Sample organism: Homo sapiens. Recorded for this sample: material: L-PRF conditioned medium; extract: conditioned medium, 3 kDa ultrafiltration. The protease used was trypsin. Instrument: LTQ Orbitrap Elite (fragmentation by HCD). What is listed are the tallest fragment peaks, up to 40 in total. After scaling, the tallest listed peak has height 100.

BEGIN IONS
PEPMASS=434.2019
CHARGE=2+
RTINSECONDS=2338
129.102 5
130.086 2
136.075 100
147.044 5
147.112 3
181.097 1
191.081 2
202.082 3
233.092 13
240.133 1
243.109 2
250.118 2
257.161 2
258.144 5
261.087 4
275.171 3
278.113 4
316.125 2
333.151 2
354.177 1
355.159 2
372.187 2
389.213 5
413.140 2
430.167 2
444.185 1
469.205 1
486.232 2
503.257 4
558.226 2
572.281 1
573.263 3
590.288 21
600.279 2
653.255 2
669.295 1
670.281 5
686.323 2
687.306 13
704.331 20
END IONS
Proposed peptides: {"YNSNNQK": 0.99}
Modified residues: none
Backbone bonds with an ion: 6 of 6
Matched peaks:
y1-18 129.10
y1-17 130.09
Y immonium 136.08
y1 147.11
int. NS 202.08
int. NQ 243.11
a2 250.12
y2-18 257.16
y2-17 258.14
b2-17 261.09
y2 275.17
b2 278.11
int. NSN 316.13
y3-17 372.19
y3 389.21
int. NSNN 430.17
int. SNNQ 444.19
y4-17 486.23
y4 503.26
y5-18 572.28
y5-17 573.26
y5 590.29
y6-18 686.32
y6-17 687.31
y6 704.33